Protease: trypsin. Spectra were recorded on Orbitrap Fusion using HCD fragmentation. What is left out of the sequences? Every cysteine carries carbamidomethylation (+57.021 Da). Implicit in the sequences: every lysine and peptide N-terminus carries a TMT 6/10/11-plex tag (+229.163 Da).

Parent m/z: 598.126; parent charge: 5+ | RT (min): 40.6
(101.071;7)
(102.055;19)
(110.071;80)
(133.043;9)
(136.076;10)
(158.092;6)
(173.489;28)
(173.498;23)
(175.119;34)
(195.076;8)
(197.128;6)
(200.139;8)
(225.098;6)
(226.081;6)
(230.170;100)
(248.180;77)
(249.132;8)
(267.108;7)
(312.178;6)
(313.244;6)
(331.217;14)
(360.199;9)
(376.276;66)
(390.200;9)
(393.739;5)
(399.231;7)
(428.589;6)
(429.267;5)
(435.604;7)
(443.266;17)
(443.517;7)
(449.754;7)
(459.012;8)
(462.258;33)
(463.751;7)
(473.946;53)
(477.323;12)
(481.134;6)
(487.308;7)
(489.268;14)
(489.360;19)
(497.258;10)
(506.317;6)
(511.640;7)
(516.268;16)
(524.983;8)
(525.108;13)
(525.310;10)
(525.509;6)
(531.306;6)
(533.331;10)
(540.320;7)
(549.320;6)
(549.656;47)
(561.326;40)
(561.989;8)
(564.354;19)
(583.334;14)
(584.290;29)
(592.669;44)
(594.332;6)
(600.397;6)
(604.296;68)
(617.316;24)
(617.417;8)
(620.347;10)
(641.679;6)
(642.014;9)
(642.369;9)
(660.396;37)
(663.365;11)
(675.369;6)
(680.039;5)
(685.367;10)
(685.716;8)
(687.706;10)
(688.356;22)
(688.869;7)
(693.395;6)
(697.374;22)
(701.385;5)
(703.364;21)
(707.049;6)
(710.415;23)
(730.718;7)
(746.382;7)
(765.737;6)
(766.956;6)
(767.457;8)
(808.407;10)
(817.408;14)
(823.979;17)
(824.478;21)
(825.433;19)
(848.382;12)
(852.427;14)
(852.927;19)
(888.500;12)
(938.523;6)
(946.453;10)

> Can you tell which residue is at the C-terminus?
K = lysine.

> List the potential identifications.
TMVVHEKPDDLGRGGNEESTK 0.99

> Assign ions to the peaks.
imm(E) 102.055
imm(H) 110.071
tag ion 230.170
b1 331.217
y1 376.276
b5 2+ 399.231
b7 3+ 428.589
b2 462.258
b6 2+ 463.751
y2 477.323
y7 2+ 497.258
a3 533.331
b3 561.326
y3 564.354
b12 3+ 594.332
b4 660.396
internal KPDD 685.367
y15 3+ 687.706
y11 2+ 688.869
y4 693.395
y16 3+ 730.718
y12 2+ 746.382
y14 2+ 852.427
y14 2+ M+1 852.927

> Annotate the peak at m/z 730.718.
The ion at m/z 730.718 is y16 3+, corresponding to the last 16 residues (EKPDDLGRGGNEESTK), charge 3+.

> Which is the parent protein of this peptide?
Superoxide dismutase [Cu-Zn] (SOD1, P04178), residues 116 to 136.